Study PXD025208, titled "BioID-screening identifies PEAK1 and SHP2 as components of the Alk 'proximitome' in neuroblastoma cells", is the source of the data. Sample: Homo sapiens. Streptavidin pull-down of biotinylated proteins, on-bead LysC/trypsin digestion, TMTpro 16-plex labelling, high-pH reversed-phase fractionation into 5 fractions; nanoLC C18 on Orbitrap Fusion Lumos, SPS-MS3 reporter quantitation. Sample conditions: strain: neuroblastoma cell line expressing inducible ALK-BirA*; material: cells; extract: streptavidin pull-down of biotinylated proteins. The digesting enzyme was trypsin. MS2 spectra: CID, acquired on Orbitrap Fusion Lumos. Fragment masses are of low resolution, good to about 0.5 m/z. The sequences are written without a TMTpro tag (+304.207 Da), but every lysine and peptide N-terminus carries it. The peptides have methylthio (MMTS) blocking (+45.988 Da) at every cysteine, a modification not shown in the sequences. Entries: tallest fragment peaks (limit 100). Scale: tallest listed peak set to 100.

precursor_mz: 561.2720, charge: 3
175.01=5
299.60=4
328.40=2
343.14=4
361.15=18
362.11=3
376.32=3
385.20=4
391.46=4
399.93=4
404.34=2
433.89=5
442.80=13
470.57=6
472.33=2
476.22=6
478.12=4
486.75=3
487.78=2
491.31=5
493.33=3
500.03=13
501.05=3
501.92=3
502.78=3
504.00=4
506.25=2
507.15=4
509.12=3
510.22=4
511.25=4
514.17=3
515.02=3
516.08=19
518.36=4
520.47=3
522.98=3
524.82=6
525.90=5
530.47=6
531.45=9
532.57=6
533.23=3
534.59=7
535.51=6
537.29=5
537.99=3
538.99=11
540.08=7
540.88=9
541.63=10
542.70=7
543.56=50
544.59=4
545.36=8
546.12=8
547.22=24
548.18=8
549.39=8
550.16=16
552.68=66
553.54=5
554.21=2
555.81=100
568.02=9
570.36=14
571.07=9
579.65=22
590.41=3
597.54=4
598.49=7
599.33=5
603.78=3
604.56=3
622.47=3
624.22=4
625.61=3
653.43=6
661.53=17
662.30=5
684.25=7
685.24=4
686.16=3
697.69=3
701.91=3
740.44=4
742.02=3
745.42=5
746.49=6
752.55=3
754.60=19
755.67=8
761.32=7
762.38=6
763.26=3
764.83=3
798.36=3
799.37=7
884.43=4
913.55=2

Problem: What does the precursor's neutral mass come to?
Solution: 1680.794 Da = 3 × (m/z − 1.00728).

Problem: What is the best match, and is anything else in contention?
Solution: VGHGNDNHADADR
Reliability: confident, 99%

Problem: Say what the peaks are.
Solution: 547.22 [y5], 754.60 [b12^2], 361.15 [y3], 661.53 [b10^2], 570.36 [a3], 442.80 [b6^2], 500.03 [b7^2], 548.18 [y5+i], 598.49 [b3], 684.25 [y6], 476.22 [y4], 884.43 [b6], 362.11 [y3+i], 798.36 [y7], 404.34 [b1]

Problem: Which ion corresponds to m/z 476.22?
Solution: The peak at m/z 476.22 comes from y4, that is, the last 4 residues (DADR), charge 1+.